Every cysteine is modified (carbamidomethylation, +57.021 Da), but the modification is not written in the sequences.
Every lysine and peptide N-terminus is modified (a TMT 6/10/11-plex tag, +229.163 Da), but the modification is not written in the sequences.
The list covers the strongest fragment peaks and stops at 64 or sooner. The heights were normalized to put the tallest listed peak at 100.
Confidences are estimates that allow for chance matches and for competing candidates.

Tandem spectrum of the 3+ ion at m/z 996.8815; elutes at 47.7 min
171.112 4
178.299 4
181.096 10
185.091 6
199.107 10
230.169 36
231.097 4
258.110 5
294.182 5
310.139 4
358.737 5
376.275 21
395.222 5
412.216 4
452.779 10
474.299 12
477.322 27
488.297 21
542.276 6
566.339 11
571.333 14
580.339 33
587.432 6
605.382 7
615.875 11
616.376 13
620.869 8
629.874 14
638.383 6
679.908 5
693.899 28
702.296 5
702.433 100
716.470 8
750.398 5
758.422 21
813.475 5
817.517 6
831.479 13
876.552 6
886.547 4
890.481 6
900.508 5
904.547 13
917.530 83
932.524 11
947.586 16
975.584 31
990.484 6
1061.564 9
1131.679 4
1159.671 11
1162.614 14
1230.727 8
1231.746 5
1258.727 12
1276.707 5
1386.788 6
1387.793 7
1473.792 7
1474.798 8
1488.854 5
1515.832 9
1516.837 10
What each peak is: {"376.275": "y1 +K", "477.322": "y2 +T", "605.382": "y3 +Q", "702.433": "y4 +P", "831.479": "y5 +E", "932.524": "y6 +T", "1061.564": "y7 +E", "1162.614": "y8 +T", "1473.792": "y11 +PTL", "587.432": "b1 +K", "716.470": "b2 +E", "358.737": "b2^2+", "817.517": "b3 +T", "904.547": "b4 +S", "452.779": "b4^2+", "975.584": "b5 +A", "488.297": "b5^2+", "1159.671": "b7 +PS", "580.339": "b7^2+", "1258.727": "b8 +V", "629.874": "b8^2+", "1386.788": "b9 +Q", "693.899": "b9^2+", "1515.832": "b10 +E", "758.422": "b10^2+", "813.475": "y5-18", "886.547": "b4-18", "571.333": "b7-18^2+", "620.869": "b8-18^2+", "876.552": "a4", "947.586": "a5", "1131.679": "a7", "171.112": "internal PT-28", "181.096": "internal PT-18", "185.091": "internal PS", "199.107": "internal PT", "231.097": "internal ET", "258.110": "internal QE", "412.216": "internal PSVQ", "230.169": "tag ion", "1387.793": "b9 13C", "1474.798": "y11 13C", "1516.837": "b10 13C"}
Top candidate: KETSAPSVQEPTLTETEPQTK 0.99
Modifications: only the fixed ones
Error: -1.5 ppm
Bond coverage: 17 of 20
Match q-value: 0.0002
Source protein: Microtubule-associated protein 2 (Map2, P20357)
Location: 419-439
Taxon: Mus musculus
Residues the ladder does not order: P6-S7, P11-L13

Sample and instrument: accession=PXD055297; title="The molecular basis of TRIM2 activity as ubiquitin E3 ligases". The study's record names Homo sapiens and Mus musculus. Experimental condition: method: TMT isobaric labelling, high pH reversed-phase fractionation, nanoLC-MS/MS DDA; fraction: fraction 10. The sample was digested using trypsin. These are HCD spectra.